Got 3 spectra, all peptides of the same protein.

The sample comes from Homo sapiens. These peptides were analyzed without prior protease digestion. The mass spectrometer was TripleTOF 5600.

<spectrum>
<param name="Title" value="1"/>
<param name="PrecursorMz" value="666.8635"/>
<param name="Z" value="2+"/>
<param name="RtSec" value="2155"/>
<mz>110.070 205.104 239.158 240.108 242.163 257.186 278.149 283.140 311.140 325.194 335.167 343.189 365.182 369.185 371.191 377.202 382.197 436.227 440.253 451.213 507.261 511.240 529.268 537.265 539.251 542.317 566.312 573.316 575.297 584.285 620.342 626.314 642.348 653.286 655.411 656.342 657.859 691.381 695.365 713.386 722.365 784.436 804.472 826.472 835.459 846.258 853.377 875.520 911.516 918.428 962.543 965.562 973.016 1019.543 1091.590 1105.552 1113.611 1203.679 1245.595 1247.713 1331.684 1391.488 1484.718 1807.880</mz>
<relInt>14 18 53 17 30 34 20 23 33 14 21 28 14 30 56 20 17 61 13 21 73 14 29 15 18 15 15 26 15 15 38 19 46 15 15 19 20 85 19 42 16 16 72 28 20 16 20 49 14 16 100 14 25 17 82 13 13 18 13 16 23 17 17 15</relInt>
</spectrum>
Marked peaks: y(2) +KM at 278.149 | y(3) +G at 335.167 | y(4) +T at 436.227 | y(5) +A at 507.261 | y(6) +I at 620.342 | y(7) +A at 691.381 | y(8) +I at 804.472 | y(9) +A at 875.520 | y(10) +S at 962.543 | y(11) +E at 1091.590 | b(4) at 371.191 | b(6) +SA at 529.268 | b(7) +I at 642.348 | b(8) +A at 713.386 | b(9) +I at 826.472 | b(6)-H2O at 511.240 | b(8)-H2O at 695.365 | precursor-H2O^2 at 657.859
Best hit: GALESAIAIATGKM [almost certain]

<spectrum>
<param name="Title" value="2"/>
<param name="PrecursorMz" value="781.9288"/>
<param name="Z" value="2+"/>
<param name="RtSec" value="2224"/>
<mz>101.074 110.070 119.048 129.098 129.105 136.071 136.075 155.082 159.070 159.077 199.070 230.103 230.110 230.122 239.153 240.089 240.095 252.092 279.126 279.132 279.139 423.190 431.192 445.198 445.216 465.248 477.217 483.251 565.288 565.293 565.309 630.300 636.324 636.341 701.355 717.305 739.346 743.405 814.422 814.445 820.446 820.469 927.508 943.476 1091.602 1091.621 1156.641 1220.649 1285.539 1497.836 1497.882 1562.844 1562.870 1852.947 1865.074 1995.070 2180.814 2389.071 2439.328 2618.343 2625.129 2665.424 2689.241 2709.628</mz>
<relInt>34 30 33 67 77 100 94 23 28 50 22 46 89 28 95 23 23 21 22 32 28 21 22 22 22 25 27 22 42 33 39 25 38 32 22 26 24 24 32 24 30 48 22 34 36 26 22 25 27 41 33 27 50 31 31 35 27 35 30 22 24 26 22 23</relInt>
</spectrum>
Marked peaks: y(2) +M[Oxidation]L at 279.139 | y(5) +TGK at 565.309 | y(6) +A at 636.341 | y(8) +AI at 820.469 | y(11) +SAI at 1091.621 | y(12) +E at 1220.649 | b(2) +TG at 159.077 | b(3) +A at 230.110 | b(7) at 630.300 | b(8) +I at 743.405 | b(9) +A at 814.422 | b(10) +I at 927.508 | b(13) +ATG at 1156.641 | precursor at 1562.844
Best hit: TGALESAIAIATGKM[Oxidation]L [almost certain]

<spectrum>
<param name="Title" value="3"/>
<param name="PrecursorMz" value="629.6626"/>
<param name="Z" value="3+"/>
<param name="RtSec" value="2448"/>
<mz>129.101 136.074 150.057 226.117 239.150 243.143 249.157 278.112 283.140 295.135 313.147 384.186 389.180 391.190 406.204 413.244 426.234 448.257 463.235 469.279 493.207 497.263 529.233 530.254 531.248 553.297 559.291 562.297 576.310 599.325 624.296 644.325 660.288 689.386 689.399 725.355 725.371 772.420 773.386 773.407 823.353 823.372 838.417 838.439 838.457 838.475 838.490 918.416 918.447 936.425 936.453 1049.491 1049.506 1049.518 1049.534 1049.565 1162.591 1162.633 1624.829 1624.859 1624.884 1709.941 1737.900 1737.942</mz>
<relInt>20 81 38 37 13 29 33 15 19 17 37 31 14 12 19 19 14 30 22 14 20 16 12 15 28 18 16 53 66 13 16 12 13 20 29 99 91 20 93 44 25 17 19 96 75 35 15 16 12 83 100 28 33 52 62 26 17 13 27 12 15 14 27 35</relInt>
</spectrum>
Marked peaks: y(1) +M at 150.057 | y(4) +KGI at 448.257 | y(5) +N at 562.297 | y(6) +Y at 725.371 | y(7) +L at 838.457 | b(4) at 426.234 | b(5) +A at 497.263 | b(6) +F at 644.325 | b(7) +E at 773.386 | b(8) +Y at 936.453 | b(9) +I at 1049.534 | b(10) +L at 1162.633 | b(14) at 1624.829 | b(15) +I at 1737.942 | b(8)-H2O at 918.447 | a(5) at 469.279 | a(15) at 1709.941 | internal PSQ-H2O at 295.135 | internal PSQ at 313.147 | internal PSQA at 384.186 | internal EYI at 406.204 | internal YNKG at 463.235 | internal YILY at 553.297 | immonium Y at 136.074
Best hit: LPSQAFEYILYNKGIM [almost certain]

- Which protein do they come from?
  Pro-cathepsin H (CTSH, P09668).

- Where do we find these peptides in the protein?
  TGALESAIAIATGKML (147-162), GALESAIAIATGKM (148-161), LPSQAFEYILYNKGIM (185-200).

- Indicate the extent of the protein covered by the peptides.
  They cover 32 of 335 residues (10%).